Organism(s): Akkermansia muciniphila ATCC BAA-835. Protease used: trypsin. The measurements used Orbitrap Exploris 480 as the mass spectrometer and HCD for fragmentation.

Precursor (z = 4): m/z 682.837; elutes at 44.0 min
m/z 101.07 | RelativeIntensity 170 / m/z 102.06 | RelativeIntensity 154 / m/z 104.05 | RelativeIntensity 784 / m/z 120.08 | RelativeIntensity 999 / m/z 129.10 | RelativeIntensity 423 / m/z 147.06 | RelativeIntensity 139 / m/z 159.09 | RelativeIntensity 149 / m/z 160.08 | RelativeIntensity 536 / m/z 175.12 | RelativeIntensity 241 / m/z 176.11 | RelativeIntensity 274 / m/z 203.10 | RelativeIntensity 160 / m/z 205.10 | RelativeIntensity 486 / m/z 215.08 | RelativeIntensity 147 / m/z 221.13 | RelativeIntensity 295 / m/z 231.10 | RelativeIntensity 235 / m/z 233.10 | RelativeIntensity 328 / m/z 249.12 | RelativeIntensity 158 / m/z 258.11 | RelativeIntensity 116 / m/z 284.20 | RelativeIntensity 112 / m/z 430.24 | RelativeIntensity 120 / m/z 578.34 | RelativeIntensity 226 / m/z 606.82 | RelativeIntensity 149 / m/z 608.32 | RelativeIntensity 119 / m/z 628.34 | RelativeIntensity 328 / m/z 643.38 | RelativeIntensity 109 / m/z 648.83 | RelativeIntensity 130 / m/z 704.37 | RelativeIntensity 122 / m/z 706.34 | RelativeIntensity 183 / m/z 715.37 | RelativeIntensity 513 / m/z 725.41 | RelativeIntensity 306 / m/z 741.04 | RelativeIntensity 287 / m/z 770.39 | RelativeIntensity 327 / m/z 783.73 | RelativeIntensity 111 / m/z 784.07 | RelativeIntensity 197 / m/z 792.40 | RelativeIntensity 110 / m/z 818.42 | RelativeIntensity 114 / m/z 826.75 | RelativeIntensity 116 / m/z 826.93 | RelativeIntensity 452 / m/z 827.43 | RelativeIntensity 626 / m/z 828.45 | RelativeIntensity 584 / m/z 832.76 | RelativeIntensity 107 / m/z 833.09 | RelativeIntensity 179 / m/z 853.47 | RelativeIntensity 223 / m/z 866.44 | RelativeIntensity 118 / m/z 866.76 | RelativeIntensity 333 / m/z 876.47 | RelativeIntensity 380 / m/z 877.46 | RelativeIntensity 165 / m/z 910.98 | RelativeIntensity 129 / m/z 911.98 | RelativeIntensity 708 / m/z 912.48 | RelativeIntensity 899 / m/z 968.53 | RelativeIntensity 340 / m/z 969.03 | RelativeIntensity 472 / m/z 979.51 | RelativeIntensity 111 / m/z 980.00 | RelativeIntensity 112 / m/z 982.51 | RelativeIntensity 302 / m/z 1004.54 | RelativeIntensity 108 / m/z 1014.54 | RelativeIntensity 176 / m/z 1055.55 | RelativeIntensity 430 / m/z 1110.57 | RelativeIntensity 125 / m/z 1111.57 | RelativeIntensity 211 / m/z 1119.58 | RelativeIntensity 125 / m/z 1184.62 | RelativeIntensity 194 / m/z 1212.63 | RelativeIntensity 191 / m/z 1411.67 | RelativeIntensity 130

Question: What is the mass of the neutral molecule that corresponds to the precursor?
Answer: 2727.319 Da, which is the difference m/z − 1.00728 multiplied by 4.

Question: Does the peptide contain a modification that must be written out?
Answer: Yes, the peptide carries propionamide on C6.

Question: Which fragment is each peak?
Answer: 175.12: y1 +R, 578.34: y4 +FQK, 725.41: y5 +F, 853.47: y6 +Q, 982.51: y7 +E, 1110.57: y8 +Q, 648.83: y9++ +W, 1411.67: y10 +D, 706.34: y10++, 770.39: y11++ +K, 826.93: y12++ +L, 876.47: y13++ +V, 911.98: y14++ +A, 608.32: y14+++, 968.53: y15++ +L, 1055.55: y16++ +C(pam), 1119.58: y17++ +Q, 832.76: y19+++ +EE, 866.44: y20+++ +T, 233.10: b2 +MT, 818.42: y12-NH3++, 215.08: b2-H2O, 205.10: a2, 203.10: int TE-CO, 231.10: int TE, 258.11: int EQ, 284.20: int LAV, 101.07: immonium Q, 102.06: immonium E, 104.05: immonium M, 120.08: immonium F, 159.09: immonium W, 827.43: y12++ iso1, 833.09: y19+++ iso1, 912.48: y14++ iso1, 969.03: y15++ iso1

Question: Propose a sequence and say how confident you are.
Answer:
  MTEEQC(pam)LAVLKDWQEQFFQKR	0.90

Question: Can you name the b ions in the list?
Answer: b2.